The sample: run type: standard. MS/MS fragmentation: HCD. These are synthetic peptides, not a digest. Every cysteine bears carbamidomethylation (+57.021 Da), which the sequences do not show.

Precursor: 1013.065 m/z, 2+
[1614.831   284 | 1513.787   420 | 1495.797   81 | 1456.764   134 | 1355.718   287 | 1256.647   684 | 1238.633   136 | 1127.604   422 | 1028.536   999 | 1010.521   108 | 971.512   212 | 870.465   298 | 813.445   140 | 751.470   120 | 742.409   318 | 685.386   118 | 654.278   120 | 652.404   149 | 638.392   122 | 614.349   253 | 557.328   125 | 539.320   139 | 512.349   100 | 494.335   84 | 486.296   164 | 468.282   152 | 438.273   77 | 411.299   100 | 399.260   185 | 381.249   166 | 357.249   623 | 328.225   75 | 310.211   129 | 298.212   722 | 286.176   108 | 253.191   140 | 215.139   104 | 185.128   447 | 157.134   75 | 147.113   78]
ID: LAILTGTVEVGTGAGAGAEPLK
How sure: secure, 99%
PTMs: none
Chemical formula: C89H153N23O30
Matched intensity: 90%
Backbone bonds with an ion: 19 of 21
Explained peaks: 147.11 y1, 357.25 y3, 486.30 y4, 557.33 y5, 614.35 y6, 685.39 y7, 742.41 y8, 813.45 y9, 870.47 y10, 971.51 y11, 1028.54 y12, 1127.60 y13, 1256.65 y14, 1355.72 y15, 1456.76 y16, 1513.79 y17, 1614.83 y18, 185.13 b2, 298.21 b3, 411.30 b4, 468.28 y4-H2O, 539.32 y5-H2O, 1010.52 y12-H2O, 1238.63 y14-H2O, 494.34 b5-H2O, 652.40 b7-H2O, 751.47 b8-H2O, 157.13 a2, 215.14 int LT, 310.21 int ILT-H2O, 328.23 int ILT, 399.26 int AILT